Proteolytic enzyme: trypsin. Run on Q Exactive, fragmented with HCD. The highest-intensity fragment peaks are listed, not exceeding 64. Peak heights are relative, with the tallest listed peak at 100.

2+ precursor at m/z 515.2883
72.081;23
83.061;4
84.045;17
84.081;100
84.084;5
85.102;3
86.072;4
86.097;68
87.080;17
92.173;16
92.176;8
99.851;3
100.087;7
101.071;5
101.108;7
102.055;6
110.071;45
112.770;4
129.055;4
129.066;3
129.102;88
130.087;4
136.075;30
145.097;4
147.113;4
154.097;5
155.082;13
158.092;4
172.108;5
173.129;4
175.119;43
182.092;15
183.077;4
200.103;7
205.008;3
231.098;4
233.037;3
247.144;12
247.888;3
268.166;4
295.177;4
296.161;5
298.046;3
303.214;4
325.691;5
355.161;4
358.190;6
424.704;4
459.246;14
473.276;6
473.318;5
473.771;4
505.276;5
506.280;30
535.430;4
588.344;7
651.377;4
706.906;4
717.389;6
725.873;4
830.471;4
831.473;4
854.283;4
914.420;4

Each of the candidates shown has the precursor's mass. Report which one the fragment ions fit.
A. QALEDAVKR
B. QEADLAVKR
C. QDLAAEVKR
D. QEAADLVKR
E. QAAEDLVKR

QALEDAVKR, labeled A. Tally of matched b and y ions: 7 for A, 3 for B, 2 for C, 2 for D and 4 for E.

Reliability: 0.99
Ion assignments:
72.081,imm(V)
84.045,imm(E-H2O)
84.081,imm(K-NH3)
86.097,imm(L/I)
101.071,a1
101.108,imm(K)
102.055,imm(E)
158.092,y1-NH3
172.108,a2
175.119,y1
182.092,b2-H2O
183.077,b2-NH3
200.103,b2
295.177,b3-H2O
296.161,b3-NH3
303.214,y2
473.318,y4
506.280,precursor-H2O²⁺
588.344,y5
717.389,y6
830.471,y7
831.473,y7+i